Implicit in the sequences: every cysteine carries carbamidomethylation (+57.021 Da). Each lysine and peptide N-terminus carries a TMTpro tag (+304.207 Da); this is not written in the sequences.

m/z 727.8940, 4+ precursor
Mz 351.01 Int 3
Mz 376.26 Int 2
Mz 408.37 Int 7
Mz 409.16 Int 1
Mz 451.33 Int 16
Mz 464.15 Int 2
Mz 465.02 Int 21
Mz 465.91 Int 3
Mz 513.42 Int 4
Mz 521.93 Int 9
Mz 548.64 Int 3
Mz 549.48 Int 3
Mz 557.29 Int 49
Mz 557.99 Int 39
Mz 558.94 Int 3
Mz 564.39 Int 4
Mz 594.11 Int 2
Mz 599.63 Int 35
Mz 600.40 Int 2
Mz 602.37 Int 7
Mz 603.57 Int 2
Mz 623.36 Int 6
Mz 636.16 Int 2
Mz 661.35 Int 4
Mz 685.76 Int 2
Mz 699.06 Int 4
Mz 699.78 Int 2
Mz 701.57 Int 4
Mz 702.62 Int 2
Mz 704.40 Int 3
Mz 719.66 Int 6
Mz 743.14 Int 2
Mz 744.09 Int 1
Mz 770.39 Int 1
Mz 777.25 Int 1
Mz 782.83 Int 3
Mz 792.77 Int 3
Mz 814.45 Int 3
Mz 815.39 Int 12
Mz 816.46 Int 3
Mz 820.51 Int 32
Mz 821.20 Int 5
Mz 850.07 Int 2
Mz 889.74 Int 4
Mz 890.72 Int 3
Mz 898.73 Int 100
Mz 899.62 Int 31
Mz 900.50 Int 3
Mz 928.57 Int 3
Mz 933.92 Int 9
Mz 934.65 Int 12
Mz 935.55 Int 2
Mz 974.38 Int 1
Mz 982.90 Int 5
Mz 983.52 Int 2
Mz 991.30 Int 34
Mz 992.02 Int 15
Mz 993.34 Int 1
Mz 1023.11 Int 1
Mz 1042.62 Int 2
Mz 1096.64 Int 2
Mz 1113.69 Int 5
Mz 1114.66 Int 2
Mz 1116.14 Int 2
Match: APEVNLNAPDVDVHGPDWNLK, secure
Chemical formula: C118[13C]14H204N30[15N]4O39
Theoretical neutral mass: 2907.5376 Da
Mass error: +3.2 ppm
Backbone bonds with an ion: 10 of 20
Source protein: Neuroblast differentiation-associated protein AHNAK (AHNAK, Q09666)
Location: 3453-3473
Measured neutral mass: 2907.547 Da
Fragment assignments: 376.26 [b1]; 451.33 [y1]; 465.02 [b6^2]; 521.93 [b7^2]; 557.29 [b8^2]; 564.39 [y2]; 599.63 [y13^3]; 602.37 [b3]; 603.57 [b3 M+1]; 701.57 [b4]; 702.62 [b4 M+1]; 743.14 [y10^2]; 815.39 [b5]; 816.46 [b5 M+1]; 898.73 [y13^2]; 928.57 [b6]; 933.92 [y14^2]; 991.30 [y15^2]; 1113.69 [b8]; 1114.66 [b8 M+1]

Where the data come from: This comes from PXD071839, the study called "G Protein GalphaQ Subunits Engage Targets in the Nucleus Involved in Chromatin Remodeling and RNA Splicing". The sample analysed here came from Homo sapiens. The sample: strain: HEK293A; material: cells; extract: streptavidin pulldown of biotinylated proteins; multiplexed conditions: Galphaq(Q209L)-TurboID, Galphaq(wild type)-TurboID, TurboID-CaaX control. Proteins were cut into peptides with trypsin. Fragmentation by CID; spectra measured on Orbitrap Fusion. Fragment tolerance: 0.5 m/z.